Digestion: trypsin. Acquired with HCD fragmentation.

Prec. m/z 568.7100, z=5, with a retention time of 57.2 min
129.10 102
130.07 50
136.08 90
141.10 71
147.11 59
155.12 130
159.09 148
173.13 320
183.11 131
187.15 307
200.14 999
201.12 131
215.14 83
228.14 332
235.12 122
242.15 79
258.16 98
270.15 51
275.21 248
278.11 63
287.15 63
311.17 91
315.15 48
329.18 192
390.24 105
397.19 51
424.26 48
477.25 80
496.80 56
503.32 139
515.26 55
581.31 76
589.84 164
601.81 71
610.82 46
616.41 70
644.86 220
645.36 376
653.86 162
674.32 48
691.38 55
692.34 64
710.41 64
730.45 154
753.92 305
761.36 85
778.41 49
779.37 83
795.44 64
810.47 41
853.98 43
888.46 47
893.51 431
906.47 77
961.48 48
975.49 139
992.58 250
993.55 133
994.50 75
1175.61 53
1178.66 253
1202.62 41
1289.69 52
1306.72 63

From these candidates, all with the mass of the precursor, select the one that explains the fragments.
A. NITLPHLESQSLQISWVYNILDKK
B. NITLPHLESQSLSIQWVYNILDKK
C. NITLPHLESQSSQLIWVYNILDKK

B, peptide NITLPHLESQSLSIQWVYNILDKK. Count the b and y ions that match: 18 for A, 20 for B and 17 for C.

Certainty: 90%
Fragment ions: 129.10 y1-H2O, 136.08 imm. Y, 147.11 y1, 159.09 imm. W, 173.13 internal SL-CO, 183.11 internal SL-H2O, 187.15 internal IT-CO, 200.14 a2, 201.12 internal SL, 215.14 internal IT, 228.14 b2, 235.12 internal PH, 242.15 internal IQ, 275.21 y2, 278.11 internal YN, 287.15 internal QW-CO, 311.17 b3-H2O, 315.15 internal QW, 329.18 b3, 390.24 y3, 424.26 b4-H2O, 477.25 internal PHLE, 496.80 y8^2, 503.32 y4, 515.26 internal SIQW, 589.84 y9^2, 601.81 b11-H2O^2, 610.82 b11^2, 616.41 y5, 644.86 y10-H2O^2, 645.36 y10-NH3^2, 653.86 y10^2, 692.34 internal PHLESQ, 710.41 y11^2, 730.45 y6, 753.92 y12^2, 810.47 y13^2, 853.98 y14^2, 893.51 y7, 992.58 y8, 1178.66 y9, 1202.62 b11-H2O, 1289.69 y10-NH3, 1306.72 y10